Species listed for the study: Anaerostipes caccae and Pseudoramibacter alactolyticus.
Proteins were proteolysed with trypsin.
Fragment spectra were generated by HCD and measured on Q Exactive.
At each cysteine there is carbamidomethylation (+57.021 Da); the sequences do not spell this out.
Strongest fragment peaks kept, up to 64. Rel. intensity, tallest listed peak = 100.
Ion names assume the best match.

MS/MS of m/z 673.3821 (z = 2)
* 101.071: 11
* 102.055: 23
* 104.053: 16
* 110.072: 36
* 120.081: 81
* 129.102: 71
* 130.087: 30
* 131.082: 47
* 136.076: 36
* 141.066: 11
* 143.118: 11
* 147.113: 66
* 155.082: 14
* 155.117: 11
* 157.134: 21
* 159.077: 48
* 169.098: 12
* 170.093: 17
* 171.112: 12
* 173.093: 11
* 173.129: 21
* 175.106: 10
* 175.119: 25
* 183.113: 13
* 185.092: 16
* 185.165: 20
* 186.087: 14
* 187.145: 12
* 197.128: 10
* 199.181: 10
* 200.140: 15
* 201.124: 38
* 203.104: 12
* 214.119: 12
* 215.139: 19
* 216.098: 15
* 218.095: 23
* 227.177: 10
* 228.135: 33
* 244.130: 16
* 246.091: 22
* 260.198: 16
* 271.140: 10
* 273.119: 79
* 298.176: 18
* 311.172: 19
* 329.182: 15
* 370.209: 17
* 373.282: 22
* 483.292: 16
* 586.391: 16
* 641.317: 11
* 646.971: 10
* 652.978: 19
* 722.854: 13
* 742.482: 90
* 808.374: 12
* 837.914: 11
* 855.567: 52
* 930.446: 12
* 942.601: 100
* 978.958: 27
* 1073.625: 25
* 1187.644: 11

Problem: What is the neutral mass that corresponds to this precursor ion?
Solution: (m/z − 1.00728) × 2 = 1344.750 Da.

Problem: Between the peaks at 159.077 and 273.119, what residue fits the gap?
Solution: A difference of 114.042 is observed; it matches asparagine (N), residue mass 114.043.

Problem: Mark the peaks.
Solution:
147.11 y1 +K
260.20 y2 +L
373.28 y3 +L
586.39 y5 +NV
742.48 y7 +GV
855.57 y8 +L
942.60 y9 +S
159.08 b2 +SA
273.12 b3 +N
129.10 y1-H2O
130.09 y1-NH3
141.07 b2-H2O
131.08 a2
271.14 internal GVN
370.21 internal GVNV
104.05 imm(M)

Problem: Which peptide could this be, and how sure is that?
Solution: SANMSLGVNVLLK (99%)

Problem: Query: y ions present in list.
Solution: y1, y2, y3, y5, y7, y8 and y9.

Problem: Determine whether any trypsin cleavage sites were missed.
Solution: No missed cleavages.

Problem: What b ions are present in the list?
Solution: b2 and b3.